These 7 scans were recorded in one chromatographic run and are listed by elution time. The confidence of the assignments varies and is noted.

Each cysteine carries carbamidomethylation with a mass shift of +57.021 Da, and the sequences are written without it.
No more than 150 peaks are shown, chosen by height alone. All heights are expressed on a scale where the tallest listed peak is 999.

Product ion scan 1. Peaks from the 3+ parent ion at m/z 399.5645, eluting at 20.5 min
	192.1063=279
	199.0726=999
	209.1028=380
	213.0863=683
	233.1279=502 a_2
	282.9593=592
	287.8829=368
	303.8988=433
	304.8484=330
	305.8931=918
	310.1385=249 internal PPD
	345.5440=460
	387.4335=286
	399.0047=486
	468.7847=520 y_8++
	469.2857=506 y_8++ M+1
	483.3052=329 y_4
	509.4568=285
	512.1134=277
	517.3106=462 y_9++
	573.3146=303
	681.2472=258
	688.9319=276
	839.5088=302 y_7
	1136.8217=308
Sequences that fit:
1. YPPDLKHAKK | 0.90
Mass error: +0.3 ppm
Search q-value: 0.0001
Source protein: NADH dehydrogenase [ubiquinone] flavoprotein 1, mitochondrial (CTHT_0040970, G0SA46)
Taxon: Chaetomium thermophilum
Residues whose order the peaks leave open: D4-K6, H7-K10

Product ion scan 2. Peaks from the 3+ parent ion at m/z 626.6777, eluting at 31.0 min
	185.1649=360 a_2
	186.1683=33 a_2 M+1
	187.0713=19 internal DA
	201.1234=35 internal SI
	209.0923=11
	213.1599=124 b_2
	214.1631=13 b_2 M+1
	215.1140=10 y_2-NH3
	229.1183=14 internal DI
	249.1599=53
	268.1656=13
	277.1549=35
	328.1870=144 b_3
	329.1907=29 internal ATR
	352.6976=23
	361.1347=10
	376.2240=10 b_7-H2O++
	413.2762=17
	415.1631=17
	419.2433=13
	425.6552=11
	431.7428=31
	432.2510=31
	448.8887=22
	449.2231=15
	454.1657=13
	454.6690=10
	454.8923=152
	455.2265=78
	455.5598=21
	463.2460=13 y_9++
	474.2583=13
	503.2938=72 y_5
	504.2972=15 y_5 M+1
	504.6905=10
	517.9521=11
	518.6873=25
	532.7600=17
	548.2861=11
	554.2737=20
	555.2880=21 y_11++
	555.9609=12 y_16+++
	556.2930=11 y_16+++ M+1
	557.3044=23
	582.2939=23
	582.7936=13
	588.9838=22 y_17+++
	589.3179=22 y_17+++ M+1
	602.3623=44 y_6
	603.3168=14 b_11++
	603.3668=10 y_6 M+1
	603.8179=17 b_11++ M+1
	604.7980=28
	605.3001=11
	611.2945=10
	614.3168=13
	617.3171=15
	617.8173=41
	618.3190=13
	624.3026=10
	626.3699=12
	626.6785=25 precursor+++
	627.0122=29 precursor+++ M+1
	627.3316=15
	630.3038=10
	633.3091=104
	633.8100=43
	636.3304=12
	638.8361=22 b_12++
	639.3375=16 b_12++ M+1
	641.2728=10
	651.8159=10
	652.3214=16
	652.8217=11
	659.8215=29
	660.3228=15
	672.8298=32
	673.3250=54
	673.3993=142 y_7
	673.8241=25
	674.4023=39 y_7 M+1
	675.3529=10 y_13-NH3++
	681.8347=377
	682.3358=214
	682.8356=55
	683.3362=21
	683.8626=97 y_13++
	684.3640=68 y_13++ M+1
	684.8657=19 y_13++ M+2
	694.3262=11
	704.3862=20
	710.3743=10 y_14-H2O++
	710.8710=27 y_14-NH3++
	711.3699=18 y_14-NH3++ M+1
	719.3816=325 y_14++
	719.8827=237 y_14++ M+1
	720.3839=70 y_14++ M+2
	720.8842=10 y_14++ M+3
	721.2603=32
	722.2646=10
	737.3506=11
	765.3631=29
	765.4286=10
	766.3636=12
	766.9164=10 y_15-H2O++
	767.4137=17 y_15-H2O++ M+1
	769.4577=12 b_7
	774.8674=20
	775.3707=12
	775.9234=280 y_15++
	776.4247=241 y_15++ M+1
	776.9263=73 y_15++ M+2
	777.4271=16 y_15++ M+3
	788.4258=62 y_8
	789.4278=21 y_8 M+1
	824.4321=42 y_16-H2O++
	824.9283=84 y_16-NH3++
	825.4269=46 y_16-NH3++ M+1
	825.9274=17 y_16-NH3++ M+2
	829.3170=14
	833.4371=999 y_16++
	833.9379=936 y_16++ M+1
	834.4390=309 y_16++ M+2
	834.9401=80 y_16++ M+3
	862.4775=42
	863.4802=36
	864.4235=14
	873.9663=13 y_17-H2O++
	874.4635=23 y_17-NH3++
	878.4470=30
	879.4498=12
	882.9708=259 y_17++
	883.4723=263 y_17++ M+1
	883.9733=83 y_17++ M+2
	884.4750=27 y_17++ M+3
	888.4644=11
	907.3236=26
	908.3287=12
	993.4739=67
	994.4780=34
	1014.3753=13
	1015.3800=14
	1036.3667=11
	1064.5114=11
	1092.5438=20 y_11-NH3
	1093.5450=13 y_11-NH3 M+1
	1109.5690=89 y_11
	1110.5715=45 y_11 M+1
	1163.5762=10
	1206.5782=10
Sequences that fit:
1. IVDIATRPSHDAVASIGR | 0.99
Mass error: -0.3 ppm
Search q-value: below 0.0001
Source protein: ER membrane protein complex subunit 1 (CTHT_0014680, G0S1S9)
Taxon: Chaetomium thermophilum
Residues whose order the peaks leave open: T6-R7, P8-S9, A14-R18

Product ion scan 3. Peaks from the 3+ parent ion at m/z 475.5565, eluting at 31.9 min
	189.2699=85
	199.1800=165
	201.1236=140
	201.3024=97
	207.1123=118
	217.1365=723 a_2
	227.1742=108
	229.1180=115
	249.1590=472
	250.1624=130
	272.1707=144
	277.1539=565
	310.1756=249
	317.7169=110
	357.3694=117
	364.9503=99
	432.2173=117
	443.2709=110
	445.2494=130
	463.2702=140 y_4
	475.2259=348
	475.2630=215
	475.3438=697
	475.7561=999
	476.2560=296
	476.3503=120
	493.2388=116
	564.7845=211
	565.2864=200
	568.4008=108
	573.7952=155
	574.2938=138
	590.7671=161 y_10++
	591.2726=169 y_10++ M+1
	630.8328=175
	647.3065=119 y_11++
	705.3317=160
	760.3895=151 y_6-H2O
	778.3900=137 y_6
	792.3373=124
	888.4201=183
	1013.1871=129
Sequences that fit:
1. MIGDETWEKGMK | 0.90
Mass error: +0.1 ppm
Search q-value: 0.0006
Source protein: Uncharacterized protein (CTHT_0040010, G0S8Q9)
Taxon: Chaetomium thermophilum
Residues whose order the peaks leave open: G3-T6, W7-E8, K9-K12

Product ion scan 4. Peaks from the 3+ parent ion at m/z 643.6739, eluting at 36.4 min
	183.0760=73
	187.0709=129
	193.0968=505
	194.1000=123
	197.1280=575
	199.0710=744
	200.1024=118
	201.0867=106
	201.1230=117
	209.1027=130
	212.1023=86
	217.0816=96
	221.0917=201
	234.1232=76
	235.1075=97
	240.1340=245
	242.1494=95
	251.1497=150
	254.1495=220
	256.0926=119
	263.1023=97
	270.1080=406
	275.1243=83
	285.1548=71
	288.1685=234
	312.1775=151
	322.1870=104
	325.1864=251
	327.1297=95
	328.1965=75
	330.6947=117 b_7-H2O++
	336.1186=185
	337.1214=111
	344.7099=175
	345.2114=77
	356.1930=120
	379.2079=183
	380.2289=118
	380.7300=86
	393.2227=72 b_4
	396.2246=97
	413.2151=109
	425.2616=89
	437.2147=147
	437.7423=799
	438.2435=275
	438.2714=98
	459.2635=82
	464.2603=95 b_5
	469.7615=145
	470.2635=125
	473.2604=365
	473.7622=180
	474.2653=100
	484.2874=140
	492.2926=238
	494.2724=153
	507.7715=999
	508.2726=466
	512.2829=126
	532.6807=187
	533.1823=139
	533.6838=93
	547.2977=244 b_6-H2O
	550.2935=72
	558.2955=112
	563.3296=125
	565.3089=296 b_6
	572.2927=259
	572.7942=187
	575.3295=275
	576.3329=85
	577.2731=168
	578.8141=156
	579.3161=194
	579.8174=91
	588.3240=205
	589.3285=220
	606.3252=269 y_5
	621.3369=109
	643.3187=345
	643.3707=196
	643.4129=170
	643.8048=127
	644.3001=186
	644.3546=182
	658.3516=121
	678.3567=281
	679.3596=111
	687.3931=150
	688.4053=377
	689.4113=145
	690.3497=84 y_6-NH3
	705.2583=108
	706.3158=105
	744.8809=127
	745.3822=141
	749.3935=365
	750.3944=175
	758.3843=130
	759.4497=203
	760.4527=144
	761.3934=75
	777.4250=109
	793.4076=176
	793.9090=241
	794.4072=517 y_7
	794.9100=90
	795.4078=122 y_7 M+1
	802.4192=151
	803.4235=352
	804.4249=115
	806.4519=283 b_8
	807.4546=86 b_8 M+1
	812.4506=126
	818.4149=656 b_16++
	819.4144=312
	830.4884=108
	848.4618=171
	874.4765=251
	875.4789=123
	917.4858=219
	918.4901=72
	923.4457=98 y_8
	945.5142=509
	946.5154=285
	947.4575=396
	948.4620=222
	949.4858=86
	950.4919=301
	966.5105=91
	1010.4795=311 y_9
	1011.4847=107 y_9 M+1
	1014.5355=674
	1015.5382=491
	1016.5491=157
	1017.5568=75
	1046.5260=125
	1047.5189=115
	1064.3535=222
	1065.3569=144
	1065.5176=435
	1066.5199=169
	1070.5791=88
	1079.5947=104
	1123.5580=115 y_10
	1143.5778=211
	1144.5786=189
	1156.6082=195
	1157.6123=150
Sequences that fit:
1. HGVVATLQLSESTPNTFK | 0.90
Mass error: -0.2 ppm
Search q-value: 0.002
Source protein: Ubiquinone biosynthesis monooxygenase-like protein (CTHT_0057100, G0SCG2)
Taxon: Chaetomium thermophilum
Residues whose order the peaks leave open: H1-V4, L7-Q8, S12-T13, P14-T16, F17-K18

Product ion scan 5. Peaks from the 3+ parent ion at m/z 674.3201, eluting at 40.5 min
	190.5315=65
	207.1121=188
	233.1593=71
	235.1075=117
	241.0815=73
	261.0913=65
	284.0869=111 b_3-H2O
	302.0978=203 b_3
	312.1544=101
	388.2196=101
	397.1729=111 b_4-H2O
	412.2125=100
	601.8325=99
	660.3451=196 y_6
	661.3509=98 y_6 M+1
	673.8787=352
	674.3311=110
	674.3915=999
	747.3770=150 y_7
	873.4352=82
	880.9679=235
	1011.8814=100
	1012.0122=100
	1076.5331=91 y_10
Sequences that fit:
1. (+42.01)-GDSIESSQVESISPYGPAR | 0.60

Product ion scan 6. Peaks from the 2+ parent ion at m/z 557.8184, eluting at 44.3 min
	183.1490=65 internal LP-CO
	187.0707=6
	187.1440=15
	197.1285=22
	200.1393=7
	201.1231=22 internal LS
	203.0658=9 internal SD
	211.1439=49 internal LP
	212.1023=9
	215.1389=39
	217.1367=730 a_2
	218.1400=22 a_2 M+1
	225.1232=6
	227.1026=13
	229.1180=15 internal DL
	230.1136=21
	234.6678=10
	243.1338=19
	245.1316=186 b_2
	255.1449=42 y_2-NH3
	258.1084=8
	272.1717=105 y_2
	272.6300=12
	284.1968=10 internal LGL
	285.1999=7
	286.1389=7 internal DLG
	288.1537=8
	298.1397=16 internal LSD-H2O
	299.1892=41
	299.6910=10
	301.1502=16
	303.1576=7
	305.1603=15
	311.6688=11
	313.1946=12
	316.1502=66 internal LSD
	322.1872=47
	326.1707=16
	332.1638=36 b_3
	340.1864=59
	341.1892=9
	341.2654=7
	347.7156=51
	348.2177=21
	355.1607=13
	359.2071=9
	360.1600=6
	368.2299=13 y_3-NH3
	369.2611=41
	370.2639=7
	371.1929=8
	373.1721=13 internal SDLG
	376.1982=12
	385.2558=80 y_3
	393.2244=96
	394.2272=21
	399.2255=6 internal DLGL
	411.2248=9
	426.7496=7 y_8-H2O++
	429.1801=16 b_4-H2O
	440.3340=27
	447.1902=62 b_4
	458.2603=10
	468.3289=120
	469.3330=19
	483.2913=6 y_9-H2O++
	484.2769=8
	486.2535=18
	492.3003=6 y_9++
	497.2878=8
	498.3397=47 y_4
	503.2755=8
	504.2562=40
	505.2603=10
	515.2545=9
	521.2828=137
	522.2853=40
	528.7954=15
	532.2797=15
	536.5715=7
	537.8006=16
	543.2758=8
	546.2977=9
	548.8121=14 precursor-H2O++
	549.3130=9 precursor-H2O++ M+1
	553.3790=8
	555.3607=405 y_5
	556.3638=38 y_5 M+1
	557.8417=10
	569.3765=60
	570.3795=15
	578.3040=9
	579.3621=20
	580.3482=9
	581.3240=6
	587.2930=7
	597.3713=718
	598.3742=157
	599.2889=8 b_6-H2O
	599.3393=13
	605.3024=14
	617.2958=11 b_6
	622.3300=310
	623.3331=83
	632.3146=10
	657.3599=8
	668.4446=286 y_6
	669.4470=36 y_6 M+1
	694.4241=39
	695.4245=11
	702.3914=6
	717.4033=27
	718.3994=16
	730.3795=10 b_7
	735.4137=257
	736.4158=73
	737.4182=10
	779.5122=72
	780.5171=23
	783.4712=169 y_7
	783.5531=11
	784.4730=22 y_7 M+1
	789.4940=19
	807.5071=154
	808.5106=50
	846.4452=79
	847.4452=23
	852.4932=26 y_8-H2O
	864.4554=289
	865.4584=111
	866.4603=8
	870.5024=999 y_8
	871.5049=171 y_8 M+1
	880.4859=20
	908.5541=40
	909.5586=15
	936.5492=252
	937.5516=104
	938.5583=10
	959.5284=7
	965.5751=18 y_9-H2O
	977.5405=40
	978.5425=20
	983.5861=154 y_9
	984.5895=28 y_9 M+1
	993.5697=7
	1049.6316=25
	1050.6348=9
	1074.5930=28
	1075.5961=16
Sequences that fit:
1. MLSDLGLLPR | 0.99
Mass error: +0.6 ppm
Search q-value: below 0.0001
Source protein: Putative recessive suppressor of secretory protein (CTHT_0073800, G0SHY3)
Taxon: Chaetomium thermophilum
Residues whose order the peaks leave open: P9-R10
Probable co-eluting peptide: RIVVEPLELTQAFR/3 at m/z 557.66, with 322.1872 y_2, 369.2611 b_3, 393.2244 y_3, 468.3289 b_4, 521.2828 y_4, 597.3713 b_5, 622.3300 y_5, 694.4241 b_6, 735.4137 y_6, 807.5071 b_7, 864.4554 y_7, 936.5492 b_8, 977.5405 y_8, 1049.6316 b_9, 1074.5930 y_9

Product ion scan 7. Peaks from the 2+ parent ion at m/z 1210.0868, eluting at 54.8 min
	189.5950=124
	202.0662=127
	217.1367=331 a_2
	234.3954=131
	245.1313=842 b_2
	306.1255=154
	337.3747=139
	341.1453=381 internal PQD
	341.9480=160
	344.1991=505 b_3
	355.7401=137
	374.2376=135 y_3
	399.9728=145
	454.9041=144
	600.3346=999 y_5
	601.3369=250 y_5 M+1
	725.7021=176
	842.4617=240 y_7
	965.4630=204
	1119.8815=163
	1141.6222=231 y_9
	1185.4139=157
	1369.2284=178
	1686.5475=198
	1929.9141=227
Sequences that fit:
1. MIVFPQDNMSDWLELPENIK | 0.90
Mass error: -0.4 ppm
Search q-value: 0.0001
Source protein: Lon protease homolog, mitochondrial (PIM1, G0S8D7)
Taxon: Chaetomium thermophilum
Residues whose order the peaks leave open: M1-I2, F4-D11, W12-L13, E14-L15, P16-E17, N18-K20

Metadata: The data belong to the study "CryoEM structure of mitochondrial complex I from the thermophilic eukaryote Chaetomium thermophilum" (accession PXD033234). In terms of species, the sample is from Thermochaetoides thermophila. Sample details: material: purified mitochondrial complex I. Proteolytic enzyme: trypsin. The instrument in this experiment was Orbitrap Fusion Lumos; ions were fragmented by HCD.